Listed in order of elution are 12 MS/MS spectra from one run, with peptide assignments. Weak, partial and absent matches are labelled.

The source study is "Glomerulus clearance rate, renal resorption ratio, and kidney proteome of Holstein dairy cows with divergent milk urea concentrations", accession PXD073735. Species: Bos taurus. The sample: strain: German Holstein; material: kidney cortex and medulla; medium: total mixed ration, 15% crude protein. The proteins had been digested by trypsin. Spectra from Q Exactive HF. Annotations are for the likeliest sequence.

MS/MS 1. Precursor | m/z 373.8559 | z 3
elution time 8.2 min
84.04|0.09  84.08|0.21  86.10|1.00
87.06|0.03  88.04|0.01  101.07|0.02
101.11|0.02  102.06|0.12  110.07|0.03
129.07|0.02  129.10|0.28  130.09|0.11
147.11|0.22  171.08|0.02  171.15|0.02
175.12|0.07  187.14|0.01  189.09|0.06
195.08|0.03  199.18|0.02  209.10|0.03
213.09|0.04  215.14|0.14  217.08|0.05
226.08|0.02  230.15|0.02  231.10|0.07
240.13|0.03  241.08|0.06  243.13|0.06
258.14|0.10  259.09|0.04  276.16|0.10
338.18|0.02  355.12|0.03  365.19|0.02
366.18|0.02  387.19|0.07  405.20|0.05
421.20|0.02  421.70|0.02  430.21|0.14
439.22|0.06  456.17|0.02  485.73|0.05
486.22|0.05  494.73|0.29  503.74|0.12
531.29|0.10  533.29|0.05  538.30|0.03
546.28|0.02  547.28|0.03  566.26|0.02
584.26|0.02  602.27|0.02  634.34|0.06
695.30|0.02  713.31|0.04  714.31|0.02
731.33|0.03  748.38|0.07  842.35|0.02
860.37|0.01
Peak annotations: y1 +K = 147.11, y2 +E = 276.16, y3 +E = 405.20, y4 +K = 533.29, y5 +T = 634.34, y6 +N = 748.38, y7(2+) +E = 439.22, y8(2+) +E = 503.74, b2 +LE = 243.13, b4 +EN = 486.22, y1-18 = 129.10, y1-17 = 130.09, y2-18 = 258.14, y3-18 = 387.19, y6-17(2+) = 366.18, y7-18(2+) = 430.21, y8-18(2+) = 494.73, a2 = 215.14, int. TK = 230.15, int. EE-28 = 231.10, int. EE-18 = 241.08, int. EE = 259.09, immonium E-18 = 84.04, immonium K-17 = 84.08, immonium L/I = 86.10, immonium N = 87.06, immonium K = 101.11, immonium E = 102.06
Peptide matches: {"LEENTKEEK": "firm"}
Chemical formula: C46H78N12O20

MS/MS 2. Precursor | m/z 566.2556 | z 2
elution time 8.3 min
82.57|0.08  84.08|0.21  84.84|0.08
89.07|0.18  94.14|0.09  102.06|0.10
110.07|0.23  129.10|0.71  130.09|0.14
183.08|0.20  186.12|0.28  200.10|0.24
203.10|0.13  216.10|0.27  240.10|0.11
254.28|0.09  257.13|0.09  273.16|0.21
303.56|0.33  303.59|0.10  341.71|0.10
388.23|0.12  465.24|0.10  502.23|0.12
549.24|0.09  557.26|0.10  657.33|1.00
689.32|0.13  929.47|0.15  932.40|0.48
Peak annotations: y6 = 689.32, y9 +GGE = 932.40, b2 +AQ = 200.10, b3 +G = 257.13, b2-17 = 183.08, b3-17 = 240.10, immonium E = 102.06
Peptide matches: {"AQGGEAADEQR": "good"}
Chemical formula: C43H70N16O20

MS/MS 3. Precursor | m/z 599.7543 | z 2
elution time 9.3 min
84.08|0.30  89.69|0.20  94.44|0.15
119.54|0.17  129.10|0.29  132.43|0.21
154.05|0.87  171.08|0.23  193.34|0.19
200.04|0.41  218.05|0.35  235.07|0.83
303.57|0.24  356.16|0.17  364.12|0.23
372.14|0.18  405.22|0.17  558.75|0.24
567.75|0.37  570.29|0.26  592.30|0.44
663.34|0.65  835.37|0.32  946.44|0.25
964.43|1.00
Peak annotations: y6 = 592.30, y7 +A = 663.34, y10 +EGD = 964.43, b2 +SM[+15.9949] = 235.07, b3 +E = 364.12, b2-64 = 171.08, prec-64(2+) = 567.75
Peptide matches: {"SM[+15.9949]EGDAGTATSR": "good"}
Chemical formula: C44H75N15O22S

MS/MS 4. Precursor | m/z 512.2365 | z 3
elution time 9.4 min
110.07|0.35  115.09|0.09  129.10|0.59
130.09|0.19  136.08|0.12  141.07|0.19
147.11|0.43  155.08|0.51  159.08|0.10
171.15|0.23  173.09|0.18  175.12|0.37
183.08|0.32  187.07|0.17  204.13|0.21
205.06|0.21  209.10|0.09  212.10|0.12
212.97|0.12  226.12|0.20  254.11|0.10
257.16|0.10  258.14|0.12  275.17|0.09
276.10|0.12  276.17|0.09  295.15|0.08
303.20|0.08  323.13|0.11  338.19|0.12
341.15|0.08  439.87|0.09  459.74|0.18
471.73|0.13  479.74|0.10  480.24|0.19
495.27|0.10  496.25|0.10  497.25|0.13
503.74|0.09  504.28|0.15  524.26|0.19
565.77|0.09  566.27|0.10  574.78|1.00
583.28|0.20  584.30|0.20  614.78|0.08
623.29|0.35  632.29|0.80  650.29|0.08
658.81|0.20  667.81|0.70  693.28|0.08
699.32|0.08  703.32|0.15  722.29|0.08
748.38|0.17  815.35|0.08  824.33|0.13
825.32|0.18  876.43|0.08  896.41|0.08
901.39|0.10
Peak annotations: y1 +K = 147.11, y2 +Q = 275.17, y4 +TQ = 504.28, y7(2+) +REE = 459.74, y8(2+) +E = 524.26, y9(2+) +T = 574.78, y10(2+) +D = 632.29, y11(2+) +A = 667.81, y12(2+) +A = 703.32, y1-18 = 129.10, y1-17 = 130.09, y2-18 = 257.16, y2-17 = 258.14, y9-18(2+) = 565.77, y10-18(2+) = 623.29, y11-18(2+) = 658.81, b2-18 = 183.08, b3-18 = 254.11, a2 = 173.09, int. AD-28 = 159.08, int. AD = 187.07, y9-18(2+)+i = 566.27
Peptide matches: {"EAADTEREETQQK": "firm"}
Chemical formula: C60H99N19O28

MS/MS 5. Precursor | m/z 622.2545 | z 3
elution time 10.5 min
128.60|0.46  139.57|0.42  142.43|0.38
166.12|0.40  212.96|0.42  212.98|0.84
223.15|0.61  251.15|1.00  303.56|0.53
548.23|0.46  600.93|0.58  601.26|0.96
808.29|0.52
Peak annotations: y4 = 548.23, b2 +HL = 251.15, a2 = 223.15, prec-64(3+) = 600.93, prec-64(3+)+i = 601.26
Peptide matches: {"HLESSDEDEKM[+15.9949]DEER": "tentative"}

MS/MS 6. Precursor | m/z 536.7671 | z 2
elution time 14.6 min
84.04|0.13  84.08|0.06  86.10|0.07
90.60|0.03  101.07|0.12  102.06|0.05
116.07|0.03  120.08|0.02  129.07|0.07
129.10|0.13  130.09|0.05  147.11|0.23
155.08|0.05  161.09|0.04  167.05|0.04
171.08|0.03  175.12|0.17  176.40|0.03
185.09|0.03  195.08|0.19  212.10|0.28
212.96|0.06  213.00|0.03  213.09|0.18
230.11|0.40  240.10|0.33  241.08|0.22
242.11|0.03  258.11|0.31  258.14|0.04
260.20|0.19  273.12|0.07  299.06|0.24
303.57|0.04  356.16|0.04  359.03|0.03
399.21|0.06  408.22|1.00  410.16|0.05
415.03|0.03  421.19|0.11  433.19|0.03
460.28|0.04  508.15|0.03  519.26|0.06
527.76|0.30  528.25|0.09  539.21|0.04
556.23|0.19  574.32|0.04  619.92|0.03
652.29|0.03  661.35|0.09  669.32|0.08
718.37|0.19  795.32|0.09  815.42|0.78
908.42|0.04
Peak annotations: y1 +K = 147.11, y2 +I = 260.20, y4 +AE = 460.28, y5 +N = 574.32, y6 +S = 661.35, y7 +G = 718.37, y8 +P = 815.42, y8(2+) = 408.22, b2 +QE = 258.11, y1-18 = 129.10, y1-17 = 130.09, y8-18(2+) = 399.21, b2-18 = 240.10, b2-17 = 241.08, b8-18 = 795.32, b9-18 = 908.42, a1 = 101.07, a2 = 230.11, prec-18(2+) = 527.76, prec-17(2+) = 528.25, int. PG = 155.08, int. PGS = 242.11, int. SNA = 273.12, int. PGSN = 356.16, int. PGSNAE = 556.23, immonium E-18 = 84.04, immonium K-17 = 84.08, immonium L/I = 86.10, immonium E = 102.06
Peptide matches: {"QEPGSNAEIK": "firm"}
Chemical formula: C44H73N13O18

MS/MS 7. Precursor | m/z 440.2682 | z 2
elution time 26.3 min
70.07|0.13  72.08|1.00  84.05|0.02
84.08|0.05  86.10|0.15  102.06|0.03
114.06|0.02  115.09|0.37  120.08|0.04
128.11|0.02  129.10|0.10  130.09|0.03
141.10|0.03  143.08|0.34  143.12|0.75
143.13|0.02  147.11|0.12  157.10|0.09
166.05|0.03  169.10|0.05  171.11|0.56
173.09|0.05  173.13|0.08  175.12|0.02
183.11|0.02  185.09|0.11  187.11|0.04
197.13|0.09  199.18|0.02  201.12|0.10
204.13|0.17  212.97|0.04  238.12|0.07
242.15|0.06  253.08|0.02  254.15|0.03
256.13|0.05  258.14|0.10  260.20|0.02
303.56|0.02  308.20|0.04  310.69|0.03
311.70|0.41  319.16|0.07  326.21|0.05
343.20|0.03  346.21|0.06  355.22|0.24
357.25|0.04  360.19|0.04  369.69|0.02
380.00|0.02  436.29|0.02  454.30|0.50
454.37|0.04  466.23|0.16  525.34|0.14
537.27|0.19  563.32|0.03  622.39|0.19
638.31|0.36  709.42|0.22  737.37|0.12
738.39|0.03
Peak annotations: y1 +K = 147.11, y2 +I = 260.20, y3 +P = 357.25, y4 +P = 454.30, y5 +A = 525.34, y6 +P = 622.39, y6(2+) = 311.70, y7 +S = 709.42, y7(2+) = 355.22, b2 +AV = 171.11, b3 +S = 258.14, y1-18 = 129.10, y1-17 = 130.09, y4-18 = 436.29, y7-18(2+) = 346.21, a2 = 143.12, int. PA-28 = 141.10, int. SP-28 = 157.10, int. PA = 169.10, int. SP = 185.09, int. VS = 187.11, int. SPA-18 = 238.12, int. SPA = 256.13, int. PPI = 308.20, immonium P = 70.07, immonium V = 72.08, immonium K-17 = 84.08, immonium L/I = 86.10
Peptide matches: {"AVSPAPPIK": "firm"}
Chemical formula: C41H70N10O11

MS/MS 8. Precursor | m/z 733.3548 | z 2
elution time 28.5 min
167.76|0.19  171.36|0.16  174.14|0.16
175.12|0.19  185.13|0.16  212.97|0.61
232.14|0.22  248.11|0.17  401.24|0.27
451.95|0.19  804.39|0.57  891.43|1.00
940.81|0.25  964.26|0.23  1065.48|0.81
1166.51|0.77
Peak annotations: y1 +R = 175.12, y2 +G = 232.14, y8 = 804.39, y9 +S = 891.43, y10 +C[+71.0371] = 1065.48, y11 +T = 1166.51, b4 = 401.24
Peptide matches: {"VSITC[+71.0371]SGSSNNIGR": "good"}
Chemical formula: C57H100N20O23S

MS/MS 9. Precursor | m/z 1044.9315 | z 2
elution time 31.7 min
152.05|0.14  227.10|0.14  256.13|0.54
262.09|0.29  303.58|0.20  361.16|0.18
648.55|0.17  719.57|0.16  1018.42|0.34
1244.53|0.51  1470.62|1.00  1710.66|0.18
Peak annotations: y10 = 1018.42, y12 +PE = 1244.53, y14 +PE = 1470.62, b2 +SC[+71.0371] = 262.09, b3 +V = 361.16, int. EP = 227.10
Peptide matches: {"SC[+71.0371]VEEPEPEPEATEGDGDK": "good"}
Chemical formula: C84H129N21O39S

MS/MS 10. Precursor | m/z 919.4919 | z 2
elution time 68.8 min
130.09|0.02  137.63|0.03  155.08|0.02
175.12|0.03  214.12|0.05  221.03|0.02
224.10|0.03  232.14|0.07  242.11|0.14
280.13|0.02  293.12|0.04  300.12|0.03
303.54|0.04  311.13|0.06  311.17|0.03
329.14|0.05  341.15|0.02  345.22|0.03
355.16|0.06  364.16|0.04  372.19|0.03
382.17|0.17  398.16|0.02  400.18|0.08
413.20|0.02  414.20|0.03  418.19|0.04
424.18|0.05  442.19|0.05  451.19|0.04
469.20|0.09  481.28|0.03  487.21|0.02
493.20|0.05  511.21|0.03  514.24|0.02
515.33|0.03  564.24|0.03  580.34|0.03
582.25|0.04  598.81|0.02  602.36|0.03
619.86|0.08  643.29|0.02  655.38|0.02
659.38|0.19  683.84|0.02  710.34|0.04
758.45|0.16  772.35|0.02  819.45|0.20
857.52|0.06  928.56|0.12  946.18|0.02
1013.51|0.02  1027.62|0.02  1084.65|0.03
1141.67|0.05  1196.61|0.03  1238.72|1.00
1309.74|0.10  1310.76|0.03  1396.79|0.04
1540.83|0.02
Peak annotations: y1 +R = 175.12, y2 +G = 232.14, y3 +I = 345.22, y5 +GL = 515.33, y6 +S = 602.36, y7 +G = 659.38, y8 +V = 758.45, y9 +V = 857.52, y10 +A = 928.56, y11 +V = 1027.62, y12 +G = 1084.65, y13 +G = 1141.67, y14 +P = 1238.72, y14(2+) = 619.86, y15 +A = 1309.74, y15(2+) = 655.38, y16 +S = 1396.79, y18 +GS = 1540.83, y19(2+) +P = 819.45, b4 = 355.16, b5 +S = 442.19, b3-18 = 280.13, b5-18 = 424.18, b6-18 = 511.21, b7-18 = 582.25, a5 = 414.20, int. PG = 155.08, int. GGV = 214.12, int. SPG-18 = 224.10, int. SPG = 242.11, int. PGGV = 311.17, int. SPGS = 329.14, int. PGSSA = 400.18, int. PGGVAV = 481.28
Peptide matches: {"[+42.0106]-ASPGSSAPGGVAVVGSGLIGR": "firm"}
Chemical formula: C78H132N24O27

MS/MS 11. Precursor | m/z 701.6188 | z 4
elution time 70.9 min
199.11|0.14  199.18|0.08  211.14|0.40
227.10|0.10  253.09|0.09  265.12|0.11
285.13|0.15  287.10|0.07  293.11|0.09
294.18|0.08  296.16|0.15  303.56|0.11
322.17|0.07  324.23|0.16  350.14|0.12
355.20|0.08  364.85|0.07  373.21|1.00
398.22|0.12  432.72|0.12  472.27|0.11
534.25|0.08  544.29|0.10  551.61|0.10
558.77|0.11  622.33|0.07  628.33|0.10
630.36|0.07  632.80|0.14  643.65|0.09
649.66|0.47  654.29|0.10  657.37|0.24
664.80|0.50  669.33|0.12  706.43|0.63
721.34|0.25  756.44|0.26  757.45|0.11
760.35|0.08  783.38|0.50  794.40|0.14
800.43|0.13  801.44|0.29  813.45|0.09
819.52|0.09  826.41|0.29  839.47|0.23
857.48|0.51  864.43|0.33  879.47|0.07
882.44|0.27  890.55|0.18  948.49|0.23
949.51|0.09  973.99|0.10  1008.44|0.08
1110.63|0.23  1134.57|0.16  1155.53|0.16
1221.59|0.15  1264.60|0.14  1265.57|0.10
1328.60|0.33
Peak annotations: y5 = 654.29, y7 +PL = 864.43, y7(2+) = 432.72, y9(2+) +DH = 558.77, y11 +PD = 1328.60, y11(2+) = 664.80, y12(2+) +I = 721.34, y14(2+) +PI = 826.41, y17(2+) +PPT = 973.99, y17(3+) = 649.66, b5 = 544.29, b6 +I = 657.37, b7 +V = 756.44, b8 +T = 857.48, y7-64 = 800.43, y11-64 = 1264.60, y11-64(2+) = 632.80, b8-18 = 839.47, int. TPP = 296.16, int. PII = 324.23
Peptide matches: {"KAGWTIVTPPTPIIPDDHPLWM[+15.9949]SSK": "good"}
Chemical formula: C130H199N31O36S
Probable second peptide in the scan: FHLVDGNVSGEFTDLVPEK, 3+, precursor 701.68. Ions: b2 = 285.13, y3 = 373.21, b3 = 398.22, y4 = 472.27, b7 = 783.38, y7 = 801.44, b8 = 882.44, y10 = 1134.57, b11 = 1155.53

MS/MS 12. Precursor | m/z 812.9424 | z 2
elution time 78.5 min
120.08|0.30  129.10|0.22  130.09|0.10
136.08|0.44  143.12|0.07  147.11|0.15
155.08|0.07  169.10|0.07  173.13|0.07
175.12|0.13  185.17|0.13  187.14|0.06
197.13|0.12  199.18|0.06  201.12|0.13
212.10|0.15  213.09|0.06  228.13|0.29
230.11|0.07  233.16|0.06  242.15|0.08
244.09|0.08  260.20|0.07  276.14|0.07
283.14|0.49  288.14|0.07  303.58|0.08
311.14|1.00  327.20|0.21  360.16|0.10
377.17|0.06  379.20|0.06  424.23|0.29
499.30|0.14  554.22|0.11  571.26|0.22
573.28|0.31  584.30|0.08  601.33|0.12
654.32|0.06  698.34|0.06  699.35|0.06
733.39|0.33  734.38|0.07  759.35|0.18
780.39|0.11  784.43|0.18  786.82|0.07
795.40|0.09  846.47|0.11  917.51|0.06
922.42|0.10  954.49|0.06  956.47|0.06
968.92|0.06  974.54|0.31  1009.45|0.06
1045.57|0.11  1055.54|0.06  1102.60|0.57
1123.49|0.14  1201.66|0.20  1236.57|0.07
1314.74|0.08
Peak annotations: y1 +K = 147.11, y2 +L = 260.20, y6 = 733.39, y7 +I = 846.47, y8 +A = 917.51, y9 +G = 974.54, y10 +A = 1045.57, y11 +G = 1102.60, y12 +V = 1201.66, y12(2+) = 601.33, y13 +L = 1314.74, b2 +YF = 311.14, b3 +L = 424.23, y1-18 = 129.10, y1-17 = 130.09, a2 = 283.14, int. VGA = 228.13, int. GAI = 242.15, immonium F = 120.08, immonium Y = 136.08
Peptide matches: {"YFLVGAGAIGC[+71.0371]ELLK": "firm"}
Chemical formula: C76H121N17O20S